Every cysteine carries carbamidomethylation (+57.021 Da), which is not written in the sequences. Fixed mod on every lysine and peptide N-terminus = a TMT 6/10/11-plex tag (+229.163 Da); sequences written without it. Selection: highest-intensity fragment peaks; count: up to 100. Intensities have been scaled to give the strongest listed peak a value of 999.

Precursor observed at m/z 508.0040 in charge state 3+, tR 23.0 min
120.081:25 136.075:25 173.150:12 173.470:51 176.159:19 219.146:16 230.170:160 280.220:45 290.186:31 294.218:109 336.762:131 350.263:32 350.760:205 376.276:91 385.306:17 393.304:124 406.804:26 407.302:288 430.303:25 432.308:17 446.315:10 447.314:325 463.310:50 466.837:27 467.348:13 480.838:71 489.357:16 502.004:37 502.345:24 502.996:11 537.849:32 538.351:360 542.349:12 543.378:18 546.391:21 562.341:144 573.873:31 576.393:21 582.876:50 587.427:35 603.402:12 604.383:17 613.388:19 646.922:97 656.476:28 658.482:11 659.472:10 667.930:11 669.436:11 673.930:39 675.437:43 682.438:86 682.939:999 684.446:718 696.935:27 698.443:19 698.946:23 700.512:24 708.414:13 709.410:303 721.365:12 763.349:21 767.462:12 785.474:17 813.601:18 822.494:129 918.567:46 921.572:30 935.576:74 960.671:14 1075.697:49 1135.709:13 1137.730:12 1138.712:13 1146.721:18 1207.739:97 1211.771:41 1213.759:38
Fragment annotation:
ion	m/z
y1 +K	376.276
y2 +A	447.314
y3 +N(deam)	562.341
y4 +F	709.410
y5 +I	822.494
y6 +I	935.576
b1 +K	587.427
b1++	294.218
b2 +I	700.512
b2++	350.760
b3 +I	813.601
b3++	407.302
b4 +F	960.671
b4++	480.838
b5 +N(deam)	1075.697
b5++	538.351
b6 +A	1146.721
b6++	573.873
parent-H2O+++	502.004
imm. F	120.081
tag ion	230.170
Peptide: KIIFN(deam)AK, probability 0.99
Chemical formula: C64[13C]12H127N12[15N]3O16 | Calculated mass: 1520.9899 Da | Mass error: +0.2 ppm | Share of listed intensity explained: 42% | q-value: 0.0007 | From protein: Pherophorin domain-containing protein (CHLRE_02g094450v5, A0A2K3E1H8) | Residues: 124-130 | Observed mass: 1520.990 Da | Stretches of unproven order: none

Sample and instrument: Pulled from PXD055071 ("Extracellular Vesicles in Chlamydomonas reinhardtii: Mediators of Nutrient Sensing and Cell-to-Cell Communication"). Species of origin: Chlamydomonas reinhardtii. Conditions of this sample: material: extracellular vesicles from culture medium. Protein cleavage by trypsin. Instrument: Orbitrap Fusion; fragmentation: HCD.